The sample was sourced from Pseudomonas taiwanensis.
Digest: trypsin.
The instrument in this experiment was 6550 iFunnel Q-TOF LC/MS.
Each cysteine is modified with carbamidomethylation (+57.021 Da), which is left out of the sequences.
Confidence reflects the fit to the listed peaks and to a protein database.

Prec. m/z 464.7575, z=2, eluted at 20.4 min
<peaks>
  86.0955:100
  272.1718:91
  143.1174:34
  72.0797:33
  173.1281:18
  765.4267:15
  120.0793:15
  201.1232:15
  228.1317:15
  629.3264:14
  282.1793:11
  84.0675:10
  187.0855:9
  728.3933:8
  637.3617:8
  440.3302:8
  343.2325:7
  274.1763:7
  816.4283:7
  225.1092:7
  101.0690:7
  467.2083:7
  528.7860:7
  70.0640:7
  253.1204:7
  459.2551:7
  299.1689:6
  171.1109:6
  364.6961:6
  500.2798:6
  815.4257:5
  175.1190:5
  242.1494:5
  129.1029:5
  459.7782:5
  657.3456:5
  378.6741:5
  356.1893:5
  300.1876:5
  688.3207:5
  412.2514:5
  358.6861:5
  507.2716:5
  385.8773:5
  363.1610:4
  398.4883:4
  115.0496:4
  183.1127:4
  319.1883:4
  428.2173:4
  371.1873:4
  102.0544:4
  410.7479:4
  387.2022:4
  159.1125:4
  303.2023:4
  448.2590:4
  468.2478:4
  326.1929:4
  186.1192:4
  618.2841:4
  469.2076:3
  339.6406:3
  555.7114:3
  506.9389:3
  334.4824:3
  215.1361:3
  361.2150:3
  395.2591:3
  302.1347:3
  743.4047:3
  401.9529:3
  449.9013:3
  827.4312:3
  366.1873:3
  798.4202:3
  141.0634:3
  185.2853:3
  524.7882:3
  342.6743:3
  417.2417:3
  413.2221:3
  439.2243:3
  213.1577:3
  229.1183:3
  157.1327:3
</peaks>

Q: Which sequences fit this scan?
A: LSVEIDPR
Reliability: 99%

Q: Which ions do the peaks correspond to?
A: 175.12 -> y1, 272.17 -> y2, 387.20 -> y3, 500.28 -> y4, 629.33 -> y5, 728.39 -> y6, 364.70 -> y6++, 815.43 -> y7, 201.12 -> b2, 657.35 -> b6, 356.19 -> y6-NH3++, 183.11 -> b2-H2O, 282.18 -> b3-H2O, 173.13 -> a2, 229.12 -> internal VE, 70.06 -> immonium P, 72.08 -> immonium V, 86.10 -> immonium L/I, 102.05 -> immonium E

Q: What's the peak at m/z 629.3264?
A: m/z 629.3264 is labelled y5, which refers to the last 5 residues (EIDPR), charge 1+.